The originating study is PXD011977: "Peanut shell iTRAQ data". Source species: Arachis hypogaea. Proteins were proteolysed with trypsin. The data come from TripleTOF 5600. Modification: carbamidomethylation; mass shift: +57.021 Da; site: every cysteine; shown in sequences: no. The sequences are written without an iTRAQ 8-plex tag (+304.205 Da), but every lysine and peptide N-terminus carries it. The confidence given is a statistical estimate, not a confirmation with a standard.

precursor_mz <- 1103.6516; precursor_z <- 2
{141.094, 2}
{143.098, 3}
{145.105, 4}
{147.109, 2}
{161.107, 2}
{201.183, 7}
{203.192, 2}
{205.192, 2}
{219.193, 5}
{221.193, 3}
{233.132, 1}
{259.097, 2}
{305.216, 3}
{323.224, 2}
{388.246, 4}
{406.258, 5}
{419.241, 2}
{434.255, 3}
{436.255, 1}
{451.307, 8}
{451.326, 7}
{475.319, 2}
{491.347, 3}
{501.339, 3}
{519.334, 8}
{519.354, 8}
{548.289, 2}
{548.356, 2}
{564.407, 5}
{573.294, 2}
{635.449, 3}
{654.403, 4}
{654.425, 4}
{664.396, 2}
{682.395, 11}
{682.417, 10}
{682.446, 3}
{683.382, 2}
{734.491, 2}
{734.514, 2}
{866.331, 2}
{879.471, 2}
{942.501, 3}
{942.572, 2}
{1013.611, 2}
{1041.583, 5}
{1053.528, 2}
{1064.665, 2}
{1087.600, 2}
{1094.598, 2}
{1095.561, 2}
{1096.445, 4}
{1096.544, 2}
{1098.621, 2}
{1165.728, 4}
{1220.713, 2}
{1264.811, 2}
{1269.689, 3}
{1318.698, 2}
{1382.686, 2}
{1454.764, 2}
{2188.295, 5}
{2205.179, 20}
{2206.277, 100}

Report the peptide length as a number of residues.
15 residues long.

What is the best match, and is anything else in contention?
{"TLYPYVTGSSVVALK": "almost certain"}

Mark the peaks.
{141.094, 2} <none>
{143.098, 3} <none>
{145.105, 4} <none>
{147.109, 2} <none>
{161.107, 2} <none>
{201.183, 7} <none>
{203.192, 2} <none>
{205.192, 2} <none>
{219.193, 5} <none>
{221.193, 3} <none>
{233.132, 1} <none>
{259.097, 2} <none>
{305.216, 3} <intact tag>
{323.224, 2} <none>
{388.246, 4} <none>
{406.258, 5} <b1>
{419.241, 2} <none>
{434.255, 3} <none>
{436.255, 1} <none>
{451.307, 8} <none>
{451.326, 7} <y1>
{475.319, 2} <none>
{491.347, 3} <a2>
{501.339, 3} <b2-H2O>
{519.334, 8} <none>
{519.354, 8} <b2>
{548.289, 2} <none>
{548.356, 2} <none>
{564.407, 5} <y2>
{573.294, 2} <none>
{635.449, 3} <y3>
{654.403, 4} <a3>
{654.425, 4} <none>
{664.396, 2} <b3-H2O>
{682.395, 11} <none>
{682.417, 10} <b3>
{682.446, 3} <none>
{683.382, 2} <none>
{734.491, 2} <none>
{734.514, 2} <y4>
{866.331, 2} <none>
{879.471, 2} <none>
{942.501, 3} <none>
{942.572, 2} <none>
{1013.611, 2} <a6>
{1041.583, 5} <b6>
{1053.528, 2} <none>
{1064.665, 2} <y8>
{1087.600, 2} <none>
{1094.598, 2} <none>
{1095.561, 2} <none>
{1096.445, 4} <none>
{1096.544, 2} <none>
{1098.621, 2} <none>
{1165.728, 4} <y9>
{1220.713, 2} <none>
{1264.811, 2} <y10>
{1269.689, 3} <none>
{1318.698, 2} <none>
{1382.686, 2} <none>
{1454.764, 2} <b11-H2O>
{2188.295, 5} <none>
{2205.179, 20} <none>
{2206.277, 100} <none>

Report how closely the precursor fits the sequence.
Referenced to the computed m/z of 1103.6508, the error is +0.7 ppm.

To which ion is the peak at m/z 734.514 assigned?
The peak at m/z 734.514 is the ion y4, which here means the last 4 residues (VALK), charge 1+.

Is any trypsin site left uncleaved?
No missed cleavages.